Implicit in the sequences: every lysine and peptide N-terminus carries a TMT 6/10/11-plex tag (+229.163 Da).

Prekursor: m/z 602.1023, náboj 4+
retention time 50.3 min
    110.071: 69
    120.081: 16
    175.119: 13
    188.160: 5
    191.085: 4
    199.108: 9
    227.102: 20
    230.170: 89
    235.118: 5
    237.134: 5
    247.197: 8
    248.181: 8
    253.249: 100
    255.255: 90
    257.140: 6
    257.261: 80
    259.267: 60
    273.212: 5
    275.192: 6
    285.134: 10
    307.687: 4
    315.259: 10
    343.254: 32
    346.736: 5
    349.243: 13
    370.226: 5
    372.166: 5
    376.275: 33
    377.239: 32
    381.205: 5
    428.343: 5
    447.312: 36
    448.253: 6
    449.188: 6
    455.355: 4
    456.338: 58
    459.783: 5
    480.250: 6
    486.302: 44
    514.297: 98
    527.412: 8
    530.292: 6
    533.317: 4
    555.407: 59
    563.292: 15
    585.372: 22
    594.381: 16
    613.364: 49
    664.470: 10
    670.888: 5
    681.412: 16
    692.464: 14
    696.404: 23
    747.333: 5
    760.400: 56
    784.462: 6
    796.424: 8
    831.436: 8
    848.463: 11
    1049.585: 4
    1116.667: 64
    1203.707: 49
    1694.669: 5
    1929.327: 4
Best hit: IIVHPEFHSPVKPSGFR
Chance of being right: 99%
Also possible: none
Chemical formula: C108[13C]8H179N27[15N]2O26
Monoisotopic mass: 2404.3785 Da
Error: +0.7 ppm
Bonds covered: 10 of 16
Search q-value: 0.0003
Taxon: Pisum sativum
Measured neutral mass: 2404.380 Da
Order taken from the database: P5-E6, P10-K12, P13-F16
Matched peaks: 110.071 imm(H) | 120.081 imm(F) | 175.119 y1 | 230.170 whole tag | 315.259 a1 | 343.254 b1 | 346.736 b4^2 | 372.166 int FHS | 428.343 a2 | 456.338 b2 | 459.783 b6^2 | 527.412 a3 | 533.317 b7^2 | 555.407 b3 | 563.292 y5 | 664.470 a4 | 670.888 y10^2 | 692.464 b4 | 848.463 y13-H2O^2 | 1116.667 y8 | 1203.707 y9

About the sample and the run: The biological material was derived from Lathyrus oleraceus subsp. oleraceus. The sample: material: seed protein isolate. Digested with trypsin. Instrument: Q Exactive.